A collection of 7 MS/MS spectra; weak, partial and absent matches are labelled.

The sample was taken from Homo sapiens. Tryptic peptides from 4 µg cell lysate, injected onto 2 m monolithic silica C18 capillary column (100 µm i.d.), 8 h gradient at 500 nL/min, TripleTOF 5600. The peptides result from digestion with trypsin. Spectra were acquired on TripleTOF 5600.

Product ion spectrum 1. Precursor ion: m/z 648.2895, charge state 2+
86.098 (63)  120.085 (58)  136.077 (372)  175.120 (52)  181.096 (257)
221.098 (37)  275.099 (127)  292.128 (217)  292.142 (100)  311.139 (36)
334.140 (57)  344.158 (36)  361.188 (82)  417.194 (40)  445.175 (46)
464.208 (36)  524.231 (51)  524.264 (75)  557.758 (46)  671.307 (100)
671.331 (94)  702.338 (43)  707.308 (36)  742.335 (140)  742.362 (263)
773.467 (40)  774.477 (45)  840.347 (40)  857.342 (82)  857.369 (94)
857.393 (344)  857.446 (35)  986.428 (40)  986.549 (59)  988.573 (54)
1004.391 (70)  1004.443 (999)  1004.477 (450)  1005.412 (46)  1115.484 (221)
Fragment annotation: 136.08 = immonium Y, 175.12 = y1, 275.10 = b2-17, 292.13 = b2, 311.14 = internal FY, 334.14 = internal FDA, 344.16 = y3-17, 361.19 = y3, 557.76 = y9-18(2+), 671.31 = y5, 742.36 = y6, 840.35 = y7-17, 857.37 = y7, 986.43 = y8-18, 1004.44 = y8, 1115.48 = y9-17
Peptide: YQFDAFYGER
Reliability: 0.99
Lower-ranked matches: none
Chemical formula: C61H78N14O18; Matched intensity: 55%; From protein: Kinesin-like protein KIF22 (KIF22, Q14807); Residues the ladder does not order: Y1-Q2, F6-Y7, G8-E9

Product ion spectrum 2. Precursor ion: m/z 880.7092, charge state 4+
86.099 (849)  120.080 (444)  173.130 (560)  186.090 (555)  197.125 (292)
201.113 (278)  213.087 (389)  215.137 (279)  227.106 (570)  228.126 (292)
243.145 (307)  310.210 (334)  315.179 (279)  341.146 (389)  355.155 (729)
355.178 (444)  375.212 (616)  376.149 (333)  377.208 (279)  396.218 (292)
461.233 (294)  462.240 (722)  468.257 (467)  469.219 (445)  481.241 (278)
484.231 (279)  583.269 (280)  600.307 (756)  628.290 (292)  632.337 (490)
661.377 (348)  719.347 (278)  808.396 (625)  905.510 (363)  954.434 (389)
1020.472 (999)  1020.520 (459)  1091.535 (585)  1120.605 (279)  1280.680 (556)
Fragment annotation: 86.10 = immonium L/I, 120.08 = immonium F, 173.13 = a2, 341.15 = internal PDQ, 375.21 = y3, 462.24 = y4, 583.27 = b6-17, 600.31 = b6, 808.40 = y7, 954.43 = b9, 1020.47 = y9, 1091.54 = y10
Peptide: SLNADVPEQLITPLVSLGHISMLAPDQFASPMK
Reliability: 0.60
Lower-ranked matches: none

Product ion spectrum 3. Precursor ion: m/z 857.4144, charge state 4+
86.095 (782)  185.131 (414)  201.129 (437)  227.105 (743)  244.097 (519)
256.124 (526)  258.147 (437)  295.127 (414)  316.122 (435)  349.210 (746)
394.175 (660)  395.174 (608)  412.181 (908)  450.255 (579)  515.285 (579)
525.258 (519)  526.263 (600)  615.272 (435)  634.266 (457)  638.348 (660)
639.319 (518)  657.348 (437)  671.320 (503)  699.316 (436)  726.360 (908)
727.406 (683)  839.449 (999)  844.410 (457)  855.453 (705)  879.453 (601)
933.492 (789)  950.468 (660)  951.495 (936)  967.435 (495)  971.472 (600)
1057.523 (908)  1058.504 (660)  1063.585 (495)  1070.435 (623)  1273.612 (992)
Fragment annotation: 86.10 = immonium L/I, 244.10 = b2, 258.15 = internal GSL, 349.21 = y3, 412.18 = b4-18, 450.26 = y4, 525.26 = b5-18, 638.35 = b6-18, 726.36 = y6, 727.41 = b7, 839.45 = y7, 971.47 = b9, 1057.52 = y9, 1273.61 = y11
Peptide: ENVSILAEDLEGSLASSVAGPNSESMIFETTTK
Reliability: 0.90
Lower-ranked matches: none
Chemical formula: C145H236N36O57S; Matched intensity: 41%; From protein: Nuclear pore complex protein Nup133 (NUP133, Q8WUM0); Residues the ladder does not order: E1-N2, V3-A7, E8-D9, L10-N22, S23-E24, S25-M26, F28-E29, T31-K33

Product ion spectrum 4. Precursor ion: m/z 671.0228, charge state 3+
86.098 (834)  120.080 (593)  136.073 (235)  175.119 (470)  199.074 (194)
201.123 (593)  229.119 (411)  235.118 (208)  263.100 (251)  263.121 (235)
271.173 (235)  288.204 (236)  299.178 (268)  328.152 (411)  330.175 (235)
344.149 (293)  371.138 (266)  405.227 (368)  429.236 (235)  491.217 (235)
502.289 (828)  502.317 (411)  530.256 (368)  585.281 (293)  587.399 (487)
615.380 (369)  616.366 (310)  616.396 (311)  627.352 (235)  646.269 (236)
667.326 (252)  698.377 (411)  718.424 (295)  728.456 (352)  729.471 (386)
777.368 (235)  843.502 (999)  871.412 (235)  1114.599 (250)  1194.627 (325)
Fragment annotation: 86.10 = immonium L/I, 175.12 = y1, 271.17 = y2-17, 288.20 = y2, 429.24 = internal ISDL, 502.29 = y4, 585.28 = b6, 615.38 = y5, 698.38 = b7, 728.46 = y6, 843.50 = y7
Peptide: APTISDLLNDQDLLDVIR
Reliability: 0.90
Lower-ranked matches: none
Chemical formula: C87H147N23O31; Matched intensity: 37%; From protein: Ectodysplasin-A receptor-associated adapter protein (EDARADD, Q8WWZ3); Residues the ladder does not order: A1-D6, L8-Q11, D15-V16

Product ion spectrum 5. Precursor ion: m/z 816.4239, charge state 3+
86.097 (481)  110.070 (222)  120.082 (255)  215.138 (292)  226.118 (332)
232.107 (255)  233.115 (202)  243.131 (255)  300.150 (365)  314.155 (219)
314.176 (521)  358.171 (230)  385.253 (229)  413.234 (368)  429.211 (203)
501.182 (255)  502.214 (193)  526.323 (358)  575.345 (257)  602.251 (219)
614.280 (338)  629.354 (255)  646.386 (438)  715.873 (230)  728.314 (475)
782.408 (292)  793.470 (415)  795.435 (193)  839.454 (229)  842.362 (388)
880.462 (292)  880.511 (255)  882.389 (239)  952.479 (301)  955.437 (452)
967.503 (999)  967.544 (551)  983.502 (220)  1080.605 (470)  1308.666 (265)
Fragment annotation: 86.10 = immonium L/I, 120.08 = immonium F, 215.14 = a2, 226.12 = internal PQ, 243.13 = b2, 314.18 = b3, 413.23 = b4, 526.32 = b5, 575.35 = y5, 629.35 = y6-17, 646.39 = y6, 793.47 = y7, 952.48 = y17-18(2+), 967.50 = y9, 1080.61 = y10, 1308.67 = y12
Peptide: IEAVLPQC[+57.0215]DLNNLSSFATSVLR
Reliability: 0.90
Lower-ranked matches: none
Chemical formula: C106H175N29O35S; Matched intensity: 48%; From protein: FAST kinase domain-containing protein 1, mitochondrial (FASTKD1, Q53R41); Residues the ladder does not order: I1-E2, P6-L10, T18-R22

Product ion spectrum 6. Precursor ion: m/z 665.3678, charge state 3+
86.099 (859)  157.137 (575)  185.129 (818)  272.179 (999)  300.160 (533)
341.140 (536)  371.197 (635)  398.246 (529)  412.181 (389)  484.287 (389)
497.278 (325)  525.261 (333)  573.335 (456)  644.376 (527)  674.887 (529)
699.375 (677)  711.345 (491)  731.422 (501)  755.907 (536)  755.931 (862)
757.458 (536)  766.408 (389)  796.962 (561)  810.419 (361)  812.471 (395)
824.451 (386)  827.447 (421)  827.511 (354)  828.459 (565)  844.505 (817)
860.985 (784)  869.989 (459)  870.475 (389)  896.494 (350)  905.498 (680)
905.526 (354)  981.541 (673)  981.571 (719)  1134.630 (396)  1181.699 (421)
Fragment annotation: 86.10 = immonium L/I, 185.13 = b2, 371.20 = b4, 573.34 = y5, 644.38 = y6, 699.38 = y13(2+), 755.91 = y14(2+), 757.46 = y7, 812.47 = y15(2+), 827.45 = y8-17, 844.51 = y8, 896.49 = y17-18(2+), 905.50 = y17(2+), 981.54 = y9
Peptide: ALADILSESLHSLATSLPR
Reliability: 0.99
Lower-ranked matches: none
Chemical formula: C87H148N24O29; Matched intensity: 39%; From protein: TELO2-interacting protein 1 homolog (TTI1, O43156); Residues the ladder does not order: A1-L2, A3-D4, S7-L10, T15-R19

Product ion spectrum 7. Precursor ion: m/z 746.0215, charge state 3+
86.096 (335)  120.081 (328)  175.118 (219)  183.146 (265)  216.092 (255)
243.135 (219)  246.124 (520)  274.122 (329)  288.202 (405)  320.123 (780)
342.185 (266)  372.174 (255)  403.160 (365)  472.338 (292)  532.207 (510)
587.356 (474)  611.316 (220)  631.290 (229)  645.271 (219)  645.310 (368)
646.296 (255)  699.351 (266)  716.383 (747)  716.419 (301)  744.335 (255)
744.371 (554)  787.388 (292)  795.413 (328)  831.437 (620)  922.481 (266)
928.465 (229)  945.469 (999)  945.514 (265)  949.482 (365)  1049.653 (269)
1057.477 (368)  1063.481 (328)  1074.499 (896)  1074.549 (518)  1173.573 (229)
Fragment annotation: 86.10 = immonium L/I, 120.08 = immonium F, 175.12 = y1, 243.14 = internal LE, 246.12 = a2, 274.12 = b2, 288.20 = y2, 320.12 = internal FGD, 372.17 = internal LEE, 403.16 = b3, 532.21 = b4, 587.36 = y5, 716.38 = y6, 744.37 = b6, 787.39 = y14-18(2+), 831.44 = y7, 945.47 = y8, 1057.48 = y9-17, 1063.48 = b9, 1074.50 = y9, 1173.57 = y10
Peptide: C[+57.0215]LEELVFGDVENDEDALLR
Reliability: 0.99
Lower-ranked matches: none
Chemical formula: C95H150N24O36S; Matched intensity: 64%; From protein: U3 small nucleolar RNA-associated protein 18 homolog (UTP18, Q9Y5J1); Residues the ladder does not order: C1-L2, L5-V6, F7-D9, D15-L17